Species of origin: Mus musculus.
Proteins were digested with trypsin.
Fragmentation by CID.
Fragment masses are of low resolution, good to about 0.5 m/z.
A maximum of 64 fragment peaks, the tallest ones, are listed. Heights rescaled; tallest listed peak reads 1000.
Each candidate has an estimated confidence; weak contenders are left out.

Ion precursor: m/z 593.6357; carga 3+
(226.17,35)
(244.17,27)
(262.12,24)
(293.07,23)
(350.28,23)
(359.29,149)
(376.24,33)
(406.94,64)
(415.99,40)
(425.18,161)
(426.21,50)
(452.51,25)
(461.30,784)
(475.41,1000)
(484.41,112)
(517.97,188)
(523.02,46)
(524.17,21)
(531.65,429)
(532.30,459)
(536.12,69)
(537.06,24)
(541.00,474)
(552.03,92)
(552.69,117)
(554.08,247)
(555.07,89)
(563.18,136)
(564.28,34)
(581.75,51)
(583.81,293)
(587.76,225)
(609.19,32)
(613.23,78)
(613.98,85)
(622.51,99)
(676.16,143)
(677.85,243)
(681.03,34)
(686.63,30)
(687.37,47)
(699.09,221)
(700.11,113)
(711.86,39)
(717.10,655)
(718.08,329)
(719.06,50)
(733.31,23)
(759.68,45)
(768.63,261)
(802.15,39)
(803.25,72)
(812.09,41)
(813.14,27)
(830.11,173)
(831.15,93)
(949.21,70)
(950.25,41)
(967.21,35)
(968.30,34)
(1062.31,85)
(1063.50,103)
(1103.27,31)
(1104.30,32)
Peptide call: [+229.1629]-DAFLGS[-18.0106]FLYEYSR - 0.85
Formula: C82[13C]4H120N17[15N]O23
Precursor error: -1.4 ppm
Explained intensity: 57%
Cleavages seen: 10 of 12
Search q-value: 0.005
From protein: Albumin (ALB, P02769)
Location: 347-359
Order not fixed by the main ion series: D1-A2, S12-R13
Peak identities:
(226.17,35) [n/a]
(244.17,27) [n/a]
(262.12,24) [y2+]
(293.07,23) [n/a]
(350.28,23) [n/a]
(359.29,149) [y5++]
(376.24,33) [n/a]
(406.94,64) [n/a]
(415.99,40) [b2+]
(425.18,161) [y3+]
(426.21,50) [y3+ M+1]
(452.51,25) [n/a]
(461.30,784) [n/a]
(475.41,1000) [b7++]
(484.41,112) [n/a]
(517.97,188) [n/a]
(523.02,46) [n/a]
(524.17,21) [n/a]
(531.65,429) [b8++]
(532.30,459) [n/a]
(536.12,69) [y4-H2O+]
(537.06,24) [n/a]
(541.00,474) [n/a]
(552.03,92) [n/a]
(552.69,117) [y9++]
(554.08,247) [y4+]
(555.07,89) [y4+ M+1]
(563.18,136) [b3+]
(564.28,34) [b3+ M+1]
(581.75,51) [n/a]
(583.81,293) [n/a]
(587.76,225) [precursor-H2O+++]
(609.19,32) [n/a]
(613.23,78) [b9++]
(613.98,85) [n/a]
(622.51,99) [n/a]
(676.16,143) [b4+]
(677.85,243) [b10++]
(681.03,34) [n/a]
(686.63,30) [n/a]
(687.37,47) [n/a]
(699.09,221) [y5-H2O+]
(700.11,113) [y5-H2O+ M+1]
(711.86,39) [n/a]
(717.10,655) [y5+]
(718.08,329) [y5+ M+1]
(719.06,50) [n/a]
(733.31,23) [b5+]
(759.68,45) [n/a]
(768.63,261) [n/a]
(802.15,39) [b6+]
(803.25,72) [n/a]
(812.09,41) [n/a]
(813.14,27) [n/a]
(830.11,173) [y6+]
(831.15,93) [y6+ M+1]
(949.21,70) [b7+]
(950.25,41) [b7+ M+1]
(967.21,35) [n/a]
(968.30,34) [n/a]
(1062.31,85) [b8+]
(1063.50,103) [n/a]
(1103.27,31) [y9+]
(1104.30,32) [n/a]